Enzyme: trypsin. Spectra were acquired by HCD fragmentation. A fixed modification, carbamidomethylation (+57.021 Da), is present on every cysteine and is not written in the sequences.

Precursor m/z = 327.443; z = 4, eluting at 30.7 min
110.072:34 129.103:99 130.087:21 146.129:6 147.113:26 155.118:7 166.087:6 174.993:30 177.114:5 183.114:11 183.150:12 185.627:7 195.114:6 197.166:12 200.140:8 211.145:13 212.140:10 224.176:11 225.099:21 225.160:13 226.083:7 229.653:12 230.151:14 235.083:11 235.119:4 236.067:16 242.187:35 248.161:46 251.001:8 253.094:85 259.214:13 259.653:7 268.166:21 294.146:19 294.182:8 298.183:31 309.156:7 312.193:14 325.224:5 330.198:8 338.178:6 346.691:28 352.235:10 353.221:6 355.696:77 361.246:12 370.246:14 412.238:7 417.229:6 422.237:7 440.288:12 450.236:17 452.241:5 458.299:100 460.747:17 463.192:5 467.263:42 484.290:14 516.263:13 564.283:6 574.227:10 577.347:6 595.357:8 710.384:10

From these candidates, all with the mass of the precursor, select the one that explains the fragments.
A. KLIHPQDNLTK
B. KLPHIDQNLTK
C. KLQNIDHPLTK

Chosen: C (KLQNIDHPLTK).

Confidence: confident
Ions assigned: 110.072 H immonium | 129.103 y1-H2O | 130.087 y1-NH3 | 147.113 y1 | 177.114 b3-NH3++ | 183.150 PL-CO internal | 185.627 b3++ | 211.145 PL internal | 224.176 b2-H2O | 225.099 DH-CO internal | 225.160 b2-NH3 | 229.653 y4++ | 230.151 y2-H2O | 235.119 HP internal | 242.187 b2 | 248.161 y2 | 253.094 DH internal | 294.182 PLT-H2O internal | 298.183 y5++ | 312.193 PLT internal | 346.691 y6-H2O++ | 352.235 b3-H2O | 353.221 b3-NH3 | 355.696 y6++ | 361.246 y3 | 370.246 b3 | 412.238 y7++ | 440.288 y4-H2O | 458.299 y4 | 460.747 y8-NH3++ | 467.263 b4-NH3 | 484.290 b4 | 577.347 y5-H2O | 595.357 y5 | 710.384 y6